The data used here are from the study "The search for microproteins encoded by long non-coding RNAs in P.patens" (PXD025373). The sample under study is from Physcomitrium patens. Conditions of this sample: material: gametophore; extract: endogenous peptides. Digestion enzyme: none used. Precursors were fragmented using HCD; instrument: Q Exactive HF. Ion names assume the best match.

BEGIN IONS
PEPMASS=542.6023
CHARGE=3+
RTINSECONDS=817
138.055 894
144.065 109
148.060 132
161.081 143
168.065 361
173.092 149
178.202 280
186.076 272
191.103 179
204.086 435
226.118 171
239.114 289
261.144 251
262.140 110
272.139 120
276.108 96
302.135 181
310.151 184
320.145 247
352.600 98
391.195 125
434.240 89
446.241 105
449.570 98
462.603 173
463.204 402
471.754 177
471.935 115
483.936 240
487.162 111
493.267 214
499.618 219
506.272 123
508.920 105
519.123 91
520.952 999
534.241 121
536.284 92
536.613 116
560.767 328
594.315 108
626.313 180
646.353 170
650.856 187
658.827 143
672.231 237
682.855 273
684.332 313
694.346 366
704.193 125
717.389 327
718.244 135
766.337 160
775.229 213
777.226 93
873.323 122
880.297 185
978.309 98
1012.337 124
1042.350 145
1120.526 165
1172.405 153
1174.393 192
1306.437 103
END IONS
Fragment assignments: 766.337 [y(6)], 1120.526 [y(9)], 560.767 [y(9)^2+], 658.827 [y(11)^2+], 694.346 [y(12)^2+], 508.920 [y(13)^3+], 239.114 [b(2)], 310.151 [b(3)], 506.272 [b(5)]
Shortlist:
- THAPVPEKDYREPS | high
Precursor error: +0.3 ppm; Matched intensity: 14%; Bonds covered: 5 of 13; Source protein: Uncharacterized protein (LOC112281367, A9SPX3); Residues: 24-37; Organism: Physcomitrium patens